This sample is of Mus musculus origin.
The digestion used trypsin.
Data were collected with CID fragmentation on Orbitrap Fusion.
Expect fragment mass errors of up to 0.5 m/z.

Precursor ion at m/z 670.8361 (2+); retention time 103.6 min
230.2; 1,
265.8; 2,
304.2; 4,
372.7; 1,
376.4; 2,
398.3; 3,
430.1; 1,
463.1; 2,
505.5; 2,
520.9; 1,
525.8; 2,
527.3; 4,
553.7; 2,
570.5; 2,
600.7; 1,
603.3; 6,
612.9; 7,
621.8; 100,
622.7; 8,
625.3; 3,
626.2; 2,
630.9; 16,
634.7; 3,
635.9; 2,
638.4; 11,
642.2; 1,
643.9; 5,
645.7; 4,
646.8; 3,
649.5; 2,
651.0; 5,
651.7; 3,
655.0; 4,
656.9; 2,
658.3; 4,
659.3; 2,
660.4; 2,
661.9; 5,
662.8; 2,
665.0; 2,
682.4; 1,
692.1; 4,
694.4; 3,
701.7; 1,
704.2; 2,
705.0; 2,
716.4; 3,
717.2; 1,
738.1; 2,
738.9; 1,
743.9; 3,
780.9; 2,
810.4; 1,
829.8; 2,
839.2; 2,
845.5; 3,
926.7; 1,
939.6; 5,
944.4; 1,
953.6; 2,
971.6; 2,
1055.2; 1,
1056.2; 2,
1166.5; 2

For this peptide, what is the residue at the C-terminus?
The residue is arginine (R).

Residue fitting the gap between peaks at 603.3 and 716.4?
That is a gap of 113.1, so it matches leucine or isoleucine (L/I) (residue mass 113.1).

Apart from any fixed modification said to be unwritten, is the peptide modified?
Yes. Modification list: a TMT 6/10/11-plex tag on the N-terminus and phosphorylation on S1.

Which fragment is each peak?
304.2: y2, 398.3: b2-H3PO4, 527.3: b3-H3PO4, 603.3: y5, 621.8: parent-H3PO4²⁺, 625.3: b3, 661.9: parent-H2O²⁺, 716.4: y6, 845.5: y7, 939.6: b7-H3PO4, 1166.5: b8

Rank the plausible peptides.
{"(tmt)-S(ph)VELGLEER": "99%"}